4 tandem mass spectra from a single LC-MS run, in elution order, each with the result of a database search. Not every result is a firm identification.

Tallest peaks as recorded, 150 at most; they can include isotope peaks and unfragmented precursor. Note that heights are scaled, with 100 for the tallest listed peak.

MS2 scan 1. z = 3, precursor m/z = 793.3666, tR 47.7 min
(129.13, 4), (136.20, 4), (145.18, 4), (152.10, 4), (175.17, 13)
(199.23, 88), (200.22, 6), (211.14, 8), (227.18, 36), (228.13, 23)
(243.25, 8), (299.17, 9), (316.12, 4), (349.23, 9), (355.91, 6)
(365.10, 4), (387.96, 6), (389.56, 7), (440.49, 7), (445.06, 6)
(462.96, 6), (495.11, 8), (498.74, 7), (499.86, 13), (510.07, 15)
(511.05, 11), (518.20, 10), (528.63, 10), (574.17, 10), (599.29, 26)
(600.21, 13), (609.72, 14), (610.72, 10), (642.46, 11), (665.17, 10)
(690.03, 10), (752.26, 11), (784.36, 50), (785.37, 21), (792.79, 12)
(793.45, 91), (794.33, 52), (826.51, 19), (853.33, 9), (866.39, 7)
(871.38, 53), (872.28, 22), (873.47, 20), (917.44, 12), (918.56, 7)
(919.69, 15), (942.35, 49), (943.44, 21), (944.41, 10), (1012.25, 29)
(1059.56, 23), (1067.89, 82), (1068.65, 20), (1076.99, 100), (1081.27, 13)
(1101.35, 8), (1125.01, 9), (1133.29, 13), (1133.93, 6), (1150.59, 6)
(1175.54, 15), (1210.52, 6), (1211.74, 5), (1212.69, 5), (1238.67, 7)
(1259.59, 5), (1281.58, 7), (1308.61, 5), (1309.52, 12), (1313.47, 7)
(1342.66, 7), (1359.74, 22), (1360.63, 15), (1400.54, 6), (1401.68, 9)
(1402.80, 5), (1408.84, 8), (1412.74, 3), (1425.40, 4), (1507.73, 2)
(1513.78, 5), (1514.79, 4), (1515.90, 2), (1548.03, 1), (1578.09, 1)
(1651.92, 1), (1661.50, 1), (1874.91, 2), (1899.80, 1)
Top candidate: LLEGEDAHLSS(fo)QQASGQSYSSR
Confidence: 70%
Could also be: LLEGEDAHLS(fo)SQQASGQSYSSR (prob. 20%)
From protein: Keratin, type I cytoskeletal 16 (KRT16, P08779)
Annotated peaks for the leading candidate: 136.20 (immonium Y); 175.17 (y1); 199.23 (a2); 227.18 (b2); 349.23 (y3); 599.29 (y5); 600.21 (y5 M+1); 784.36 (y7); 785.37 (y7 M+1); 826.51 (b16++); 853.33 (y8-H2O); 871.38 (y8); 872.28 (y8 M+1); 942.35 (y9); 943.44 (y9 M+1); 1012.25 (y19++); 1133.29 (y21++); 1308.61 (b12); 1313.47 (y12); 1400.54 (y13); 1507.73 (b14); 1513.78 (y14); 1514.79 (y14 M+1)

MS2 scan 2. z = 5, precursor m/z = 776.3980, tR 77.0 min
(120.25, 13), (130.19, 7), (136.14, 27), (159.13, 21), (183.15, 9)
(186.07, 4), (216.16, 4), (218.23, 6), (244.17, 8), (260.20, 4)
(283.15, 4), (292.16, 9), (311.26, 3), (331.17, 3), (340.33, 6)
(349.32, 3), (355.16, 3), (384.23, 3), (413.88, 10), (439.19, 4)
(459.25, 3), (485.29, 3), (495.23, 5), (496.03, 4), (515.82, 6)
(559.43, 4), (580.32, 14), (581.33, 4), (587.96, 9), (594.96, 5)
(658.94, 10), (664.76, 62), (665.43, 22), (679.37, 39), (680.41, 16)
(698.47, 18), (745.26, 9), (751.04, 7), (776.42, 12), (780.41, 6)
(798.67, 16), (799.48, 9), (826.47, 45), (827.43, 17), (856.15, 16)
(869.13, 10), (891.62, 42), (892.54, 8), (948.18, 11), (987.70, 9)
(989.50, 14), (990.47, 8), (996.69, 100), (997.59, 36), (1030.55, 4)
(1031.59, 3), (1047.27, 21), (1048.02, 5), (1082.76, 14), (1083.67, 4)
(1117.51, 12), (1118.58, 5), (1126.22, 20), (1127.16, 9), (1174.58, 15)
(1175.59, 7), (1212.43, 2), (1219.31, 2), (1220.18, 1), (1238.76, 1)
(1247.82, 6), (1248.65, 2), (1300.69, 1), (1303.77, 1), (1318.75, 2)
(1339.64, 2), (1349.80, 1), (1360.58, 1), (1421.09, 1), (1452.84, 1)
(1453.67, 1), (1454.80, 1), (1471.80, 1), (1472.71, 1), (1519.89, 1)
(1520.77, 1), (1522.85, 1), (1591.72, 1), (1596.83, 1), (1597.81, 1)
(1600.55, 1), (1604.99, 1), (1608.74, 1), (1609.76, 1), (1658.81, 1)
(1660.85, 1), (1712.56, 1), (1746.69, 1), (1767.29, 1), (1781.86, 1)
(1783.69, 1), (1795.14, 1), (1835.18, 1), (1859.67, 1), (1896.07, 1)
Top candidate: not identified

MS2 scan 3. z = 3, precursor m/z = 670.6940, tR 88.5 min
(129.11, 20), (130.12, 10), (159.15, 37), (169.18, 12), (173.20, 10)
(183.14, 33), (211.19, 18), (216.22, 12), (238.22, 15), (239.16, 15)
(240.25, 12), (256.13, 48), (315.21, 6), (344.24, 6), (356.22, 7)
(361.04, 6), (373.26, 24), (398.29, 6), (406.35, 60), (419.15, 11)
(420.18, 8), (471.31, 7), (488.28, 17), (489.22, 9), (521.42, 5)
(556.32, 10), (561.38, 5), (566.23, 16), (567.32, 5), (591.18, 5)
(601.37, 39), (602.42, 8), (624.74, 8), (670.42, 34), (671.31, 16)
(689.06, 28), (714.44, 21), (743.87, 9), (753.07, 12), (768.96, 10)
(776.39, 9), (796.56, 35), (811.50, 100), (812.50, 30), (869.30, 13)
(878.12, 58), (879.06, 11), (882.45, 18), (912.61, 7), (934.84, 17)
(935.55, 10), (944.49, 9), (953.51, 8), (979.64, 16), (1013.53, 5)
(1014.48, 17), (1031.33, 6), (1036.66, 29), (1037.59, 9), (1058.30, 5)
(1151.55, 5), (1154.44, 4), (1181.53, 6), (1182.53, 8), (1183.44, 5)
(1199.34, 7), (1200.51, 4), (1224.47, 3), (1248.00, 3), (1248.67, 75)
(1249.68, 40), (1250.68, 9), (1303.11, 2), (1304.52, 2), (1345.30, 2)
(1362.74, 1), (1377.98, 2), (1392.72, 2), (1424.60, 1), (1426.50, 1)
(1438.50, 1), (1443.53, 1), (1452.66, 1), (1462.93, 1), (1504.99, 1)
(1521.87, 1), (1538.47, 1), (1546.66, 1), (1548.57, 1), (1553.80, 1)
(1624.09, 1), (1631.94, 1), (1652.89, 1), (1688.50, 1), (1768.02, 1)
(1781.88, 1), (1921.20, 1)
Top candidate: (ac)-VNYSQKPDGPAPIIDVVR
Confidence: 75%
Annotated peaks: 238.22 (b2-H2O); 239.16 (b2-NH3); 256.13 (b2); 356.22 (y3-NH3); 373.26 (y3); 406.35 (y7++); 419.15 (b3); 471.31 (y4-NH3); 488.28 (y4); 591.18 (b11-H2O++); 601.37 (y5); 602.42 (y5 M+1); 624.74 (y12++); 689.06 (y13++); 714.44 (y6); 743.87 (y14-H2O++); 753.07 (y14++ or b14-H2O++); 796.56 (y15++); 811.50 (y7); 812.50 (y7 M+1); 869.30 (b16++ or y16-H2O++); 878.12 (y16++); 882.45 (y8); 934.84 (y17++); 979.64 (y9); 1013.53 (b9-H2O); 1014.48 (b9-NH3); 1031.33 (b9); 1036.66 (y10); 1037.59 (y10 M+1); 1151.55 (y11); 1181.53 (b11-H2O); 1182.53 (b11-NH3); 1183.44 (b11-NH3 M+1); 1248.67 (y12); 1249.68 (y12 M+1)

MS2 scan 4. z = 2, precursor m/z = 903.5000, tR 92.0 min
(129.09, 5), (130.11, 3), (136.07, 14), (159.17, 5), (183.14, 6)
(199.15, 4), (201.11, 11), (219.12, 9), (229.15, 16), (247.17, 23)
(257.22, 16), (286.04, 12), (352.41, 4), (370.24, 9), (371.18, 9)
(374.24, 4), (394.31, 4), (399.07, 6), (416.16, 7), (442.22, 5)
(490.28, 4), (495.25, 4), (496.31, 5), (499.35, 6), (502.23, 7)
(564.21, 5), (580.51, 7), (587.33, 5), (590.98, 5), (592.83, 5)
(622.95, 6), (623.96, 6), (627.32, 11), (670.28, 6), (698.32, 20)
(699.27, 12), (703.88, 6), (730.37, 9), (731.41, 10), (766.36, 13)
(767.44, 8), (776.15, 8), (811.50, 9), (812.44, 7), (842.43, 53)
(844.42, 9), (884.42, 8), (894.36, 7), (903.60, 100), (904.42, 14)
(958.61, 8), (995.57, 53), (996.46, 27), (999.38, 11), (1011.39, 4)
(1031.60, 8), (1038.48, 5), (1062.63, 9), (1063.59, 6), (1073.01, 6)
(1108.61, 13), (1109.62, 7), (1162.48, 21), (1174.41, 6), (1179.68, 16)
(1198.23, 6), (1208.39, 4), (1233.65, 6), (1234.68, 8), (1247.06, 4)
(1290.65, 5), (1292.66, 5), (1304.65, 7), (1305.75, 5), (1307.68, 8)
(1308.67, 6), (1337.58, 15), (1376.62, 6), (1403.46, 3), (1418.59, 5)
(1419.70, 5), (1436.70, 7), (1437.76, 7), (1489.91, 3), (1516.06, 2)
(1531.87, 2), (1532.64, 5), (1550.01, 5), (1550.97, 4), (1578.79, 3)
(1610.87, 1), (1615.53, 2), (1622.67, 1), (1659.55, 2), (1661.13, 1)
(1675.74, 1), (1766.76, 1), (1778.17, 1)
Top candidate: (ac)-TIIEQALPMVNGPKPR
Confidence: 40%
Annotated peaks: 229.15 (a2); 257.22 (b2); 370.24 (b3); 499.35 (b4); 627.32 (b5); 698.32 (b6); 767.44 (y7); 811.50 (b7); 894.36 (prec-H2O++); 995.57 (y9); 996.46 (y9 M+1); 1108.61 (y10); 1109.62 (y10 M+1); 1179.68 (y11); 1234.68 (b11-H2O); 1292.66 (b12-NH3); 1307.68 (y12); 1308.67 (y12 M+1); 1419.70 (y13-NH3); 1436.70 (y13); 1437.76 (y13 M+1); 1531.87 (y14-H2O); 1550.01 (y14); 1550.97 (y14 M+1)

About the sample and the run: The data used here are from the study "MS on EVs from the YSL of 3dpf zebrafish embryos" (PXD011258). The sample derives from Danio rerio. Sample details: material: extracellular vesicles. Enzyme used for proteolysis: trypsin. The fragmentation method was HCD, and the measurements were made on LTQ Orbitrap. Fragment tolerance: 0.5 m/z.